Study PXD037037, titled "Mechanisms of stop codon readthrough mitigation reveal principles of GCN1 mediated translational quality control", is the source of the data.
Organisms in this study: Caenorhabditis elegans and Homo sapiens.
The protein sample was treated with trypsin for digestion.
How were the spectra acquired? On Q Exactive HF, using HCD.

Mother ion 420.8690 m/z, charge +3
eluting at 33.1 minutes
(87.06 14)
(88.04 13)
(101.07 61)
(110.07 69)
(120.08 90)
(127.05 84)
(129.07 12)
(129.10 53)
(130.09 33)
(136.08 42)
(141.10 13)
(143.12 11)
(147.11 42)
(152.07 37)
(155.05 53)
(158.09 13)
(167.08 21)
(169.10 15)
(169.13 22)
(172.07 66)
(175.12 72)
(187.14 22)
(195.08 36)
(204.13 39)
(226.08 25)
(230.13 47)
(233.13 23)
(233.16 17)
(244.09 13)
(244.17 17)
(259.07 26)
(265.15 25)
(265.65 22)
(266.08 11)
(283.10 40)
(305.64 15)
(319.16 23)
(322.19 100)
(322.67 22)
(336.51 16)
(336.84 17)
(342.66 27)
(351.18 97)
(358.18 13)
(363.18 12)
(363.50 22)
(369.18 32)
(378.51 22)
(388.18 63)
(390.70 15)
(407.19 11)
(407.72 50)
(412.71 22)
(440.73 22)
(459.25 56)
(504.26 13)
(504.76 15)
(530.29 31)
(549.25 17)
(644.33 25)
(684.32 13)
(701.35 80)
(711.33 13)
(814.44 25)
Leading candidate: GNQM[Oxidation]LGNAHFR (high, 99%)
Theoretical neutral mass: 1259.5829 Da
Cleavages seen: 8 of 10
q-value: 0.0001
Protein: Large ribosomal subunit protein eL13 (rpl-13, P91128)
Position in protein: 5-15
Organism: Caenorhabditis elegans
Observed mass: 1259.585 Da
Order taken from the database: G1-N2, Q3-M4
Fragment ions:
175.12 y1
322.19 y2
459.25 y3
230.13 y3^2
530.29 y4
265.65 y4^2
644.33 y5
322.67 y5^2
701.35 y6
351.18 y6^2
814.44 y7
407.72 y7^2
172.07 b2
158.09 y1-NH3
684.32 y6-NH3
342.66 y6-NH3^2
155.05 b2-NH3
283.10 b3-NH3
87.06 immonium N
101.07 immonium Q
110.07 immonium H
120.08 immonium F